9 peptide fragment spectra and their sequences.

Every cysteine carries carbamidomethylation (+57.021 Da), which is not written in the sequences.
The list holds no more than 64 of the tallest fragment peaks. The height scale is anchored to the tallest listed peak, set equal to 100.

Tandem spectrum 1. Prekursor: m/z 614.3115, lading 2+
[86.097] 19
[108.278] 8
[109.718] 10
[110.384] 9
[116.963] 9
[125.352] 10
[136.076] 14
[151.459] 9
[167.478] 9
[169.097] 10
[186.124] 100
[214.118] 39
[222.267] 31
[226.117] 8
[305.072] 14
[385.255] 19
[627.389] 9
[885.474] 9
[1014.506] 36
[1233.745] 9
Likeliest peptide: NVEEELEPLR
Confidence in the match: 0.90
Formula: C52H86N14O20; Theoretical neutral mass: 1226.6143 Da; Mass error: -4.7 ppm; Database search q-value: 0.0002; Source protein: Clp R domain-containing protein (BJF96_g1739, A0A2J8CNB6); Location: 468-477; Neutral mass: 1226.608 Da
Fragment assignments:
imm(L/I): 86.10
a2: 186.12
b2: 214.12
y3: 385.26
y5: 627.39
y7: 885.47
y8: 1014.51

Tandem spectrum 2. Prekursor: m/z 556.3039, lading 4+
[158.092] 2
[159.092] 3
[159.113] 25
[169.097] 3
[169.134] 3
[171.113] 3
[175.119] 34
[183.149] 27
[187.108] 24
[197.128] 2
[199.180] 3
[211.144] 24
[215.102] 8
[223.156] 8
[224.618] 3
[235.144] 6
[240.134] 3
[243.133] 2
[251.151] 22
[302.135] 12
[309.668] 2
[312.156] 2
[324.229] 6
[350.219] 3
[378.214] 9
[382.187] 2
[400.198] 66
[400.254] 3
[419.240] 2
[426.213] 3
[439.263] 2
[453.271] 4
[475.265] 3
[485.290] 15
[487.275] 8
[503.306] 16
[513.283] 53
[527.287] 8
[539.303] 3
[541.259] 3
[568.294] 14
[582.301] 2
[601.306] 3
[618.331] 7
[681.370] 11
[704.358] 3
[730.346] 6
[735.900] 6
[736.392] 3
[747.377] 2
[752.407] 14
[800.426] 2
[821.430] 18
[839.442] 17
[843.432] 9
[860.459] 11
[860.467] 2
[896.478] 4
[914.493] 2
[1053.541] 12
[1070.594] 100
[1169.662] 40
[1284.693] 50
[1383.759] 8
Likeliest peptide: YVHLPAASVDVPLLEDATRR
Confidence in the match: 0.99
Formula: C99H160N28O30; Theoretical neutral mass: 2221.1855 Da; Mass error: +0.4 ppm; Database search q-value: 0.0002; Source protein: LSM complex subunit LSm2 (BJF96_g2137, A0A2J8FDN4); Location: 69-88; Neutral mass: 2221.186 Da
Fragment assignments:
y1-17: 158.09
internal SV-28: 159.11
internal PA: 169.10
internal VP-28: 169.13
y1: 175.12
internal LP-28: 183.15
internal SV: 187.11
internal VP: 197.13
internal LP: 211.14
internal VD: 215.10
internal HL-28: 223.16
a2: 235.14
internal PAA: 240.13
internal LE: 243.13
internal HL: 251.15
internal SVD: 302.14
y5^2: 309.67
internal DVP: 312.16
internal PLL: 324.23
internal VHL: 350.22
b3-18: 382.19
b3: 400.20
internal HLPA: 419.24
internal PLLE: 453.27
y4-18: 485.29
y8^2: 487.28
y4: 503.31
b4: 513.28
y9-17^2: 527.29
internal PAASVD: 541.26
internal PLLED: 568.29
y5-17: 601.31
y5: 618.33
b6: 681.37
y6-17: 730.35
y13^2: 735.90
y6: 747.38
b7: 752.41
b8-18: 821.43
b8: 839.44
y7-17: 843.43
y7: 860.46
b10: 1053.54
y9: 1070.59
y10: 1169.66
y11: 1284.69
y12: 1383.76

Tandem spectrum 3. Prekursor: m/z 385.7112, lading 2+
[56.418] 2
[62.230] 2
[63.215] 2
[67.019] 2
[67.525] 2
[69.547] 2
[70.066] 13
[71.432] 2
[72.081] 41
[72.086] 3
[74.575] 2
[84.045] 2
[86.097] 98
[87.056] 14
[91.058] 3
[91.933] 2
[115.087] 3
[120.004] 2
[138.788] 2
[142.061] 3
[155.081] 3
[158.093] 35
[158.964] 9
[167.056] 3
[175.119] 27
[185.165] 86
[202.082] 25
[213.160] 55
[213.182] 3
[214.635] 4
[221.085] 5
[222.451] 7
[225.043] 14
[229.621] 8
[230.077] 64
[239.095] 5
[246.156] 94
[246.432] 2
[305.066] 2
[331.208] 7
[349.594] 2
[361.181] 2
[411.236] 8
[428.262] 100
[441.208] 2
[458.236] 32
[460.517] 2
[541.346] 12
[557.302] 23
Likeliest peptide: NDLPVGR
Confidence in the match: 0.95
Formula: C32H55N11O11; Theoretical neutral mass: 769.4083 Da; Mass error: -0.5 ppm; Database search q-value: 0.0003; Source protein: EF-hand domain-containing protein (BJF96_g294, A0A2J8E5G1); Location: 117-123; Neutral mass: 769.408 Da
Fragment assignments:
imm(P): 70.07
imm(V): 72.08
imm(L/I): 86.10
a1: 87.06
y1-17: 158.09
y1: 175.12
a2: 202.08
y4^2: 214.64
b2: 230.08
y3: 331.21
y4-17: 411.24
y4: 428.26
y5: 541.35

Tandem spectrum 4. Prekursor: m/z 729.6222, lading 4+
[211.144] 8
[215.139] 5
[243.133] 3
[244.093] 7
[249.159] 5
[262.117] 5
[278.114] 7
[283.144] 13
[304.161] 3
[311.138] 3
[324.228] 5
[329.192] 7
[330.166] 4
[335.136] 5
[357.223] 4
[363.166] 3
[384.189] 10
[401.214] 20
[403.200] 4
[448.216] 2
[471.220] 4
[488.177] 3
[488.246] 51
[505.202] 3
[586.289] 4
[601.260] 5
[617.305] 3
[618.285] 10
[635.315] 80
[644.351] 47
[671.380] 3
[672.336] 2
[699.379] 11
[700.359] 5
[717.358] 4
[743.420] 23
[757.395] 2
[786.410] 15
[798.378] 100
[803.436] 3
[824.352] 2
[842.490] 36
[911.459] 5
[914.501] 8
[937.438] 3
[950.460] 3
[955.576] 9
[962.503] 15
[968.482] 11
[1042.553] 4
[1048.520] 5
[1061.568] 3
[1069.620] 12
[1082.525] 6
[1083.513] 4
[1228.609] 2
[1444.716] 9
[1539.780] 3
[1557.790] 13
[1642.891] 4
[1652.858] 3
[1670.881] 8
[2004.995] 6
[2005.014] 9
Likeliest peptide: SLRDNLSKQWSELLYNGLYFSPER
Confidence in the match: 0.99
Formula: C132H199N35O40; Theoretical neutral mass: 2914.4614 Da; Mass error: -0.6 ppm; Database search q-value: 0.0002; Source protein: Argininosuccinate synthase (BJF96_g8571, A0A2J8D106); Location: 307-330; Neutral mass: 2914.460 Da
Fragment assignments:
internal EL-28: 215.14
internal EL: 243.13
internal YN: 278.11
internal YF-28: 283.14
y2: 304.16
internal YF: 311.14
internal SEL: 330.17
internal YNG: 335.14
b3: 357.22
y3-17: 384.19
y3: 401.21
internal LYNG: 448.22
y4-17: 471.22
y4: 488.25
b5: 586.29
y5-18: 617.31
y5-17: 618.29
y5: 635.32
a6: 671.38
b6: 699.38
b7: 786.41
y6: 798.38
y7: 911.46
b8: 914.50
y8: 968.48
b9: 1042.55
y9: 1082.53
b12: 1444.72
b13-18: 1539.78
b13: 1557.79
a14: 1642.89
b14: 1670.88
b17: 2005.01

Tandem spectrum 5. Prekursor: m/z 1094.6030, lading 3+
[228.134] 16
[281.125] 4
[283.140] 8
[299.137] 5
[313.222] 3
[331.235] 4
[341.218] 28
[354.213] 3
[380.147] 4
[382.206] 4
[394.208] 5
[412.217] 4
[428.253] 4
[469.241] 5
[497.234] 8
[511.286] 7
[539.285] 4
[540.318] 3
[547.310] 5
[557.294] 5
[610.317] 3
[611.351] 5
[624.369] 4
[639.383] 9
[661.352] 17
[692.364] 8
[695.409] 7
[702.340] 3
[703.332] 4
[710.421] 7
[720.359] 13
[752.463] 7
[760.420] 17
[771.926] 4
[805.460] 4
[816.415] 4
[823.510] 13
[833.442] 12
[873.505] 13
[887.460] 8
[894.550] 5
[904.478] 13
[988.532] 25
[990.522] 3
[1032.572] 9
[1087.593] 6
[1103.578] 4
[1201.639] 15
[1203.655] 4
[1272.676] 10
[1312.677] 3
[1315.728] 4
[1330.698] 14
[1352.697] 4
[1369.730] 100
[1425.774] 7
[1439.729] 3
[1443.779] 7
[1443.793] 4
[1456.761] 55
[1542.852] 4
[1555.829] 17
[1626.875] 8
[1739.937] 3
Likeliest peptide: NLISEYIAKPNSIVLAVSPANVDIVNSEALK
Confidence in the match: 0.99
Formula: C147H245N37O47; Theoretical neutral mass: 3280.7919 Da; Mass error: -1.4 ppm; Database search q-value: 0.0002; Neutral mass: 3280.787 Da
Fragment assignments:
b2: 228.13
internal PNS-18: 281.13
internal PAN: 283.14
internal PNS: 299.14
a3: 313.22
y3: 331.24
b3: 341.22
internal SEY: 380.15
internal PANV: 382.21
internal PNSI: 412.22
b4: 428.25
internal PANVD: 497.23
internal PNSIV: 511.29
b5-18: 539.29
y5: 547.31
b5: 557.29
internal PANVDI: 610.32
internal PNSIVL: 624.37
y6: 661.35
a6: 692.36
b6-18: 702.34
b6-17: 703.33
b6: 720.36
y7: 760.42
b14^2: 771.93
b7-17: 816.42
b7: 833.44
y8: 873.51
b8-17: 887.46
b8: 904.48
y9: 988.53
b9: 1032.57
y10: 1087.59
y11: 1201.64
y12: 1272.68
b12-18: 1312.68
b12: 1330.70
y13-17: 1352.70
y13: 1369.73
b13-18: 1425.77
y14-17: 1439.73
b13: 1443.78
y14: 1456.76
b14: 1542.85
y15: 1555.83
y16: 1626.88
y17: 1739.94

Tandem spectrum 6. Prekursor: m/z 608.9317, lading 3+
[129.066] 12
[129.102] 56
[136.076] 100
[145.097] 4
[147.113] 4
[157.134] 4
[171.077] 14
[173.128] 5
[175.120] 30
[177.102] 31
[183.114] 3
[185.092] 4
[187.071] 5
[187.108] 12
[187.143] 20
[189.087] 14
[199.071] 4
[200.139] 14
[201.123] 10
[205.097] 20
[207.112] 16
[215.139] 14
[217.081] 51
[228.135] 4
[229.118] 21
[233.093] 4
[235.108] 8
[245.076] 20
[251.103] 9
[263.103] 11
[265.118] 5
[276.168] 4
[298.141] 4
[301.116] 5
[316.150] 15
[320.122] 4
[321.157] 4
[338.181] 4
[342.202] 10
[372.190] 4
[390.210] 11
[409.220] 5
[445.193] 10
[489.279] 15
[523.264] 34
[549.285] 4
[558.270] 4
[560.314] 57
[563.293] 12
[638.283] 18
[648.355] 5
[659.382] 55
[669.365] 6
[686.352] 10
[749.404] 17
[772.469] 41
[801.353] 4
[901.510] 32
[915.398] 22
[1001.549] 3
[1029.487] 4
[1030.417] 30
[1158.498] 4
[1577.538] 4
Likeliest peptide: FGFDEAKDNYDNAYR
Confidence in the match: 0.99
Formula: C81H109N21O28; Theoretical neutral mass: 1823.7751 Da; Mass error: -1.0 ppm; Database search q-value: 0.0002; Neutral mass: 1823.773 Da
Fragment assignments:
imm(Y): 136.08
y1: 175.12
a2: 177.10
b2: 205.10
internal DNA: 301.12
internal GFD: 320.12
y2-17: 321.16
y2: 338.18
y3: 409.22
y4: 523.26
y5: 638.28
y6: 801.35
y7: 915.40
y8: 1030.42
y9: 1158.50

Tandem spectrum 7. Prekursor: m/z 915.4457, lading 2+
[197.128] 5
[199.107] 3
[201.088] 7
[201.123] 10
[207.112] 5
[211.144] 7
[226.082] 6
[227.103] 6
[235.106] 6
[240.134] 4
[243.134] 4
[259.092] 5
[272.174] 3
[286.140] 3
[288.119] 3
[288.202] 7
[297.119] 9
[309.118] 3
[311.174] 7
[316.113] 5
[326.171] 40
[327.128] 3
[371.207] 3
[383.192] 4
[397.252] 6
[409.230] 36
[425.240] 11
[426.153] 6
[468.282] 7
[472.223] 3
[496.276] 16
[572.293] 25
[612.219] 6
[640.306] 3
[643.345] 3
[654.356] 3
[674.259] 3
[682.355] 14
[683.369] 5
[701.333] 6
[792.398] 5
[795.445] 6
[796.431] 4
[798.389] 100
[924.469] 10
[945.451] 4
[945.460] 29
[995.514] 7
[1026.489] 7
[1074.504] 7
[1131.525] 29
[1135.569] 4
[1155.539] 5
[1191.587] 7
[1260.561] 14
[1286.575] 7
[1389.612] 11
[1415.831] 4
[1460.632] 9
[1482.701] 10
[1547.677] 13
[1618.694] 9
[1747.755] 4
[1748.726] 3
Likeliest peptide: AYLPVMESFGFNADLR
Confidence in the match: 0.90
Formula: C84H124N20O24S; Theoretical neutral mass: 1828.8818 Da; Mass error: -2.7 ppm; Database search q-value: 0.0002; Source protein: Elongation factor 2 (BJF96_g2398, A0A2J8CTE7); Location: 771-786; Neutral mass: 1828.877 Da
Fragment assignments:
a2: 207.11
b2: 235.11
y2: 288.20
y7: 792.40
y14^2: 798.39
y9: 1026.49
y10: 1155.54
y11: 1286.58
y13: 1482.70

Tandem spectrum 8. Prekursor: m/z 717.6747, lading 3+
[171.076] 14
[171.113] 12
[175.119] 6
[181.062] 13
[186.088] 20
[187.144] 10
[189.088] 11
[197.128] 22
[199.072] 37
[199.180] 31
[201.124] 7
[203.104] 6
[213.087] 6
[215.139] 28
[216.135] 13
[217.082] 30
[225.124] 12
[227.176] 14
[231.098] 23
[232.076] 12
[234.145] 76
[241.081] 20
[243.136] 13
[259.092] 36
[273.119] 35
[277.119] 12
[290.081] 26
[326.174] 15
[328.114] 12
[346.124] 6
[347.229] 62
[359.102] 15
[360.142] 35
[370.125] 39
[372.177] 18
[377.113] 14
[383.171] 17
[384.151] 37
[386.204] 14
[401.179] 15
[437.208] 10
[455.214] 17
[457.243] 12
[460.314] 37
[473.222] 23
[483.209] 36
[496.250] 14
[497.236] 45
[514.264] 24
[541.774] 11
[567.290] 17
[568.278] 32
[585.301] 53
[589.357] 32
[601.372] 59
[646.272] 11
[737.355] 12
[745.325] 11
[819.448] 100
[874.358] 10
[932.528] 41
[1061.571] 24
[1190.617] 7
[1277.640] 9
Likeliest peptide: QSGQLACESEELTEEILSK
Confidence in the match: 0.99
Formula: C88H147N23O37S; Theoretical neutral mass: 2150.0049 Da; Mass error: -1.2 ppm; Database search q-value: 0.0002; Neutral mass: 2150.002 Da
Fragment assignments:
internal GQ: 186.09
internal LT-28: 187.14
internal ES-28: 189.09
internal LT-18: 197.13
b2-17: 199.07
internal IL-28: 199.18
internal LS: 201.12
internal TE-28: 203.10
internal TE-18: 213.09
internal LT: 215.14
y2-18: 216.14
internal ES: 217.08
internal EL-18: 225.12
internal IL: 227.18
internal TE: 231.10
internal AC: 232.08
y2: 234.15
internal EE-18: 241.08
internal EL: 243.14
internal EE: 259.09
b3: 273.12
internal CE: 290.08
internal ESE-18: 328.11
internal ESE: 346.12
y3: 347.23
internal CES-18: 359.10
internal TEE: 360.14
internal EEL: 372.18
internal CES: 377.11
b4-18: 383.17
b4-17: 384.15
internal SGQL: 386.20
b4: 401.18
y4: 460.31
internal EELT: 473.22
b5-18: 496.25
b5-17: 497.24
b5: 514.26
b6-18: 567.29
b6-17: 568.28
b6: 585.30
y5: 589.36
b7: 745.33
y7: 819.45
y8: 932.53
y9: 1061.57
y10: 1190.62
y11: 1277.64

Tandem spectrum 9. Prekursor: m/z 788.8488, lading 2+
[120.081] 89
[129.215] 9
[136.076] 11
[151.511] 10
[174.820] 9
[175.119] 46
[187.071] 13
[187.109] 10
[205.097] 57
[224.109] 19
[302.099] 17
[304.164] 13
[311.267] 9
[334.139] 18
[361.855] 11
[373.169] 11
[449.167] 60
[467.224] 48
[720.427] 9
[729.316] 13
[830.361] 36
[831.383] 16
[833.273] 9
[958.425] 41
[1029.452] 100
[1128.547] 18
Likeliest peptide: FGEDVAQTFDYER
Confidence in the match: 0.99
Formula: C70H97N17O25; Theoretical neutral mass: 1575.6842 Da; Mass error: -0.7 ppm; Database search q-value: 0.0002; Neutral mass: 1575.683 Da
Fragment assignments:
imm(F): 120.08
imm(Y): 136.08
y1: 175.12
internal GE: 187.07
b2: 205.10
internal GED: 302.10
y2: 304.16
b3: 334.14
b4: 449.17
y3: 467.22
y5: 729.32
y6: 830.36
y7: 958.43
y8: 1029.45
y9: 1128.55

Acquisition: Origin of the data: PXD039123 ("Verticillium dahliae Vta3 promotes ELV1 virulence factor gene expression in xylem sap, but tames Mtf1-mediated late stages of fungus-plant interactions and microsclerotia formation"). The sample was taken from Verticillium dahliae JR2. The study examines how the transcription factor Vta3 of the tomato wilt fungus Verticillium dahliae controls virulence genes and the regulator Mtf1. For proteomics, GFP-Trap pull-downs from the wild type, a free-GFP strain and a Vta3-GFP strain tested whether Mtf1 co-purifies with Vta3. Protease used: trypsin. Mass spectrometer used: Q Exactive HF. These are deconvoluted peaks, so an ion of higher charge, the precursor included, can appear at its 1+ m/z.